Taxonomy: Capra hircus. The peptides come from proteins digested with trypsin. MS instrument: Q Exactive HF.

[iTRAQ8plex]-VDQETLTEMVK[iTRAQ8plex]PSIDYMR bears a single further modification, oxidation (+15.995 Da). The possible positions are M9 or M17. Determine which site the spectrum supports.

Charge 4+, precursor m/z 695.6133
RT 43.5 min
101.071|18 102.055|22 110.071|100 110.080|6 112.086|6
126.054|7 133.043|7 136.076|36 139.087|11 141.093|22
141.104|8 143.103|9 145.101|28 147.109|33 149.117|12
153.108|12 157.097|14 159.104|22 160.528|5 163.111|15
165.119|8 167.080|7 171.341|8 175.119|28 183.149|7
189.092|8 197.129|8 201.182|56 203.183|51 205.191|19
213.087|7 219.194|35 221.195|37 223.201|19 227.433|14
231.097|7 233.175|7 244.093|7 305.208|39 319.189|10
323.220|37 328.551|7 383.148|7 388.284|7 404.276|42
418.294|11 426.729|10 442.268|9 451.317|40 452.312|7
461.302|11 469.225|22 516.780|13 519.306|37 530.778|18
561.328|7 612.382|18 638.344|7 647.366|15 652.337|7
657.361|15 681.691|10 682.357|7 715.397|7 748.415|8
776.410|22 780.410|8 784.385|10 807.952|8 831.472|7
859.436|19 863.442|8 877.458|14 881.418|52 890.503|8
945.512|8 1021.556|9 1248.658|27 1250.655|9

M9 fits y_3 at 469.225, y_8++ at 657.361 and y_7 at 881.418; the alternative, M17, fails to. Localized to M9: [iTRAQ8plex]-VDQETLTEM[Oxidation]VK[iTRAQ8plex]PSIDYMR.

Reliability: 99%
Assignments: 175.119 [y_1 +R], 469.225 [y_3 +YM], 881.418 [y_7], 657.361 [y_8++ +K[iTRAQ8plex]], 780.410 [y_10++ +M[Oxidation]V], 404.276 [b_1 +[iTRAQ8plex]-V], 519.306 [b_2 +D], 647.366 [b_3 +Q], 776.410 [b_4 +E], 877.458 [b_5 +T], 859.436 [b_5-H2O], 748.415 [a_4], 101.071 [imm(Q)], 102.055 [imm(E)], 112.086 [imm(R-NH3)], 136.076 [imm(Y)]